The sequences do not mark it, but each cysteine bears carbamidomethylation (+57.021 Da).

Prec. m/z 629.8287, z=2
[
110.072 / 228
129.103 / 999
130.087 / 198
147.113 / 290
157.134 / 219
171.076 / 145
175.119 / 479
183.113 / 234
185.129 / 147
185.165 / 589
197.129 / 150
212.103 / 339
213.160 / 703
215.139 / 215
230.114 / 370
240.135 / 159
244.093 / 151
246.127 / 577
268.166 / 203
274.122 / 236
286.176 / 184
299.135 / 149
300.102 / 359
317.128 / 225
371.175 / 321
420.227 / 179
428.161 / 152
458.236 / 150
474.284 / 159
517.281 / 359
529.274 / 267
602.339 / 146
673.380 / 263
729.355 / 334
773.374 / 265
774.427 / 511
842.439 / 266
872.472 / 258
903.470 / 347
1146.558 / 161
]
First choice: ALTMLAEAPEGR - high
Elemental formula: C53H91N15O18S
Share of listed intensity explained: 19%
Cleavages seen: 7 of 11
From protein: Radial spoke head 14 homolog (Rsph14, Q9D3W1)
Position in protein: 294-305
Species: Mus musculus
Annotation: 175.119 y1 | 729.355 y7 | 529.274 y5 | 842.439 y8 | 157.134 a2 | 268.166 b3-H2O | 286.176 b3 | 458.236 y4 | 185.129 b2

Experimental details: The sample is from Mus musculus. The sample: strain: C57BL/6J; material: isolated lung alveolar type 2 cells; genotype: Sftpc I73T knock-in (I73T/CreERT). Protease used: trypsin. The peptide ions were fragmented by HCD; the mass spectrometer was Q Exactive HF.